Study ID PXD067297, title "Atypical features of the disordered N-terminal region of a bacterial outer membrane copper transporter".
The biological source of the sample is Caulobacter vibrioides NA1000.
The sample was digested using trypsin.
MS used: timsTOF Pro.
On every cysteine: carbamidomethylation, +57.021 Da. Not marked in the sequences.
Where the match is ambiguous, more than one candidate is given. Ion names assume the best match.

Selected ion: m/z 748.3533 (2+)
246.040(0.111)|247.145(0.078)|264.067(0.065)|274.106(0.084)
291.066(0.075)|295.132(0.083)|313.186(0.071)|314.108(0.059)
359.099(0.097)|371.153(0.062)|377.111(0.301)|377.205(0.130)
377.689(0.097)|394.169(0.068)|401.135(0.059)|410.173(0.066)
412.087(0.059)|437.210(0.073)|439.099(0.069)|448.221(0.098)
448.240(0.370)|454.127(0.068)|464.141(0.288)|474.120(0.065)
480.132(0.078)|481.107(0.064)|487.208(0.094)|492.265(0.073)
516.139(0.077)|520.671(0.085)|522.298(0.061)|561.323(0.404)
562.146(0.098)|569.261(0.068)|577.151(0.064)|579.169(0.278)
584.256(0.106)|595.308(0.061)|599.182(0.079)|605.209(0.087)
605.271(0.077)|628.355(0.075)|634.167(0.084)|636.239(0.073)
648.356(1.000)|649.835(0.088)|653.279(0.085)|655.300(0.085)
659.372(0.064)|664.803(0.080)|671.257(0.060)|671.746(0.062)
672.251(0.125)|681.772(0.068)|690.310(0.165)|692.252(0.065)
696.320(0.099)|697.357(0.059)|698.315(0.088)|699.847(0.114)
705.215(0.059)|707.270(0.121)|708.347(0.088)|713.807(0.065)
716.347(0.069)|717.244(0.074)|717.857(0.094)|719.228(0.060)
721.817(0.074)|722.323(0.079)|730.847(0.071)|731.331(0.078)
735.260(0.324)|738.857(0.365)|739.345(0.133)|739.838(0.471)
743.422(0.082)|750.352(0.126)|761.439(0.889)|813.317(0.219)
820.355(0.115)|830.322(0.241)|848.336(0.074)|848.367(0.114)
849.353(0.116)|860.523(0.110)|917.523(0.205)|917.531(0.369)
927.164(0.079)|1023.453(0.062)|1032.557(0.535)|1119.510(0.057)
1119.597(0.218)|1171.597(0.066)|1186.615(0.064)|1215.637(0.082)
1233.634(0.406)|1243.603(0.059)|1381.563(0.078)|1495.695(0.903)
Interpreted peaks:
ion	m/z
y3	377.21
y4	448.24
y5	561.32
y6	648.36
y7	761.44
y9	917.53
y10	1032.56
y11	1119.60
y12	1233.63
b3	377.11
b4	464.14
b5	579.17
b7	735.26
b8	848.34
b11	1119.51
y7-H2O	743.42
y12-H2O	1215.64
b3-H2O	359.10
b5-NH3	562.15
b7-H2O	717.24
b8-H2O	830.32
a7	707.27
a8	820.36
prec-CH4SO²⁺	716.35
prec-H2O²⁺	739.35
prec-NH3²⁺	739.84
prec	1495.70
Assignment: DM(ox)NSDGVISLAETK (prob. 0.99)
Monoisotopic mass: 1494.6872 Da
Share of listed intensity explained: 56%
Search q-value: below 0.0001
Protein match: TonB-dependent receptor (CCNA_03248, A0A0H3CB68)
Protein's organism: Caulobacter vibrioides